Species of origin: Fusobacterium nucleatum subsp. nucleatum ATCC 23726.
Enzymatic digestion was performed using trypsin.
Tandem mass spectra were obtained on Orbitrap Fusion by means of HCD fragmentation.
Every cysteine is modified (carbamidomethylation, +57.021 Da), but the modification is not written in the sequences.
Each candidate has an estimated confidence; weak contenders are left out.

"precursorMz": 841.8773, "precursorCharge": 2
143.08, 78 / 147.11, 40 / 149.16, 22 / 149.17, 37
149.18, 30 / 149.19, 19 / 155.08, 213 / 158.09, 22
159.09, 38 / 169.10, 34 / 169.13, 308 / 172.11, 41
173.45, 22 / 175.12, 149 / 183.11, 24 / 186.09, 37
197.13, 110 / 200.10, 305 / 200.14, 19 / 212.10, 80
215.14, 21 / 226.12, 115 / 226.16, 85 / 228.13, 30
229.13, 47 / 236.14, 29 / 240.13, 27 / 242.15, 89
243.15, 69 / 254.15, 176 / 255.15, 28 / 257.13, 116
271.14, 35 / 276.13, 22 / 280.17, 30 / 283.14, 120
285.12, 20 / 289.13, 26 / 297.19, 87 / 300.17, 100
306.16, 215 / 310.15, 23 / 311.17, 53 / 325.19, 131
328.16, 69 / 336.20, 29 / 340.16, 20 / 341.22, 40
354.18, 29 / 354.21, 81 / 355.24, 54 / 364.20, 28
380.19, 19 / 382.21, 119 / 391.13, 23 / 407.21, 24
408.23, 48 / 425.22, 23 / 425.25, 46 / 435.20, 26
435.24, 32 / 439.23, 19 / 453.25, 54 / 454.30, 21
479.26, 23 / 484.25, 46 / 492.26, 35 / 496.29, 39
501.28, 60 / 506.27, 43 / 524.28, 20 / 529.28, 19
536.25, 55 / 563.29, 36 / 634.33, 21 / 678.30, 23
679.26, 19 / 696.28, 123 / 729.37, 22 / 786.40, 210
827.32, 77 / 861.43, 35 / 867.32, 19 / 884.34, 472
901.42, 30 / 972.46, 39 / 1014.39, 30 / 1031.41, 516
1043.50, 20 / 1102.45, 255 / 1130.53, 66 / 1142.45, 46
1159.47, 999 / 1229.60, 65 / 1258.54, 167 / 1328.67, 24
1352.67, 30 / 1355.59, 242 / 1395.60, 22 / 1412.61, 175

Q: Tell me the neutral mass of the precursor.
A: Computed: 1681.740 Da. Method: (m/z − 1.00728) × 2.

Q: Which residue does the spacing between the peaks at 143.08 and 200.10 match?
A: Between the peaks lies a gap of 57.02, matching glycine (G), for which the residue mass is 57.02.

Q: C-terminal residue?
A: Arginine (R)

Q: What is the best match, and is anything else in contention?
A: AAGAGPVGAFGMCTEMR
How sure: confident, 99%

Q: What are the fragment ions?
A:
y10	1159.47
y8	1031.41
y7	884.34
int(PV-CO)	169.13
b3	200.10
y9	1102.45
y12	1355.59
y2	306.16
int(GP)	155.08
int(GPV)	254.15
y13	1412.61
y11	1258.54
y1	175.12
int(AGPV)	325.19
y5	696.28
int(GAGP)	283.14
int(AGAG)	257.13
int(AGP)	226.12
int(PV)	197.13
a5	300.17
b2	143.08
y6	827.32
a4	243.15
b5	328.16
y4	536.25
int(GPVG)	311.17
y10-NH3	1142.45
b7-H2O	506.27
a3	172.11
a7	496.29
int(GAG)	186.09
b8-H2O	563.29
b4	271.14
int(VGA)	228.13
y8-NH3	1014.39
y2-NH3	289.13
y3	435.20
b6-H2O	407.21
y12++	678.30
b5-H2O	310.15
int(CTE)	391.13
b6	425.22
int(GAF)	276.13
y13-NH3	1395.60
y1-NH3	158.09
b9-H2O	634.33
b7	524.28
int(PVGAFG)	529.28
y5-NH3	679.26
y7-NH3	867.32